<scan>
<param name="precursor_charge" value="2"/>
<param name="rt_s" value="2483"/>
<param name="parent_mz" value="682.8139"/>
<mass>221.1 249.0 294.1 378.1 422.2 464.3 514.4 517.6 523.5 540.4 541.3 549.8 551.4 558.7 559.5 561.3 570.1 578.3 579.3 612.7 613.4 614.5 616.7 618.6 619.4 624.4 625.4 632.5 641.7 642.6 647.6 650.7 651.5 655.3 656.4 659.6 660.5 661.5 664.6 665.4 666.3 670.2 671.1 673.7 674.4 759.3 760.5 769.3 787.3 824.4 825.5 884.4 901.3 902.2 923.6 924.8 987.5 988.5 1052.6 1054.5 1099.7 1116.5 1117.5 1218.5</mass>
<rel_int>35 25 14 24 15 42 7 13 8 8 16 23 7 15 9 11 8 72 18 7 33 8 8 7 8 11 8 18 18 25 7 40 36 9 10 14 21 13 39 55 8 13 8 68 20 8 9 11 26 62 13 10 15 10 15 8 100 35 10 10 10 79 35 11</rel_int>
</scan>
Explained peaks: 294.1 y2 +M[+15.9949]K, 464.3 y4 +GI, 578.3 y5 +N, 824.4 y7 +M[+15.9949]V, 987.5 y8 +Y, 1116.5 y9 +E, 558.7 y9 2+, 632.5 y10 2+ +F, 249.0 b2 +TF, 378.1 b3 +E, 541.3 b4 +Y, 787.3 b6 +M[+15.9949]V, 901.3 b7 +N, 1218.5 b10 +GIM[+15.9949], 670.2 b5-H2O, 769.3 b6-H2O, 884.4 b7-NH3, 1054.5 b9-NH3, 221.1 a2, 759.3 a6, 673.7 parent-H2O 2+, 579.3 y5 M+1, 671.1 b5-H2O M+1, 825.5 y7 M+1, 902.2 b7 M+1, 988.5 y8 M+1, 1117.5 y9 M+1
Candidates:
1) TFEYM[+15.9949]VNGIM[+15.9949]K - secure, 99%
Mods: oxidation on M5 and oxidation on M10 | Chemical formula: C60H93N13O19S2 | Theoretical neutral mass: 1363.6152 Da | Precursor error: -1.4 ppm | Matched intensity: 58% | Precursor neutral mass: 1363.613 Da

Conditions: Protease for the digest: trypsin. Fragmentation by CID; spectra measured on LTQ Orbitrap Velos. Fragment masses are of low resolution, good to about 0.5 m/z.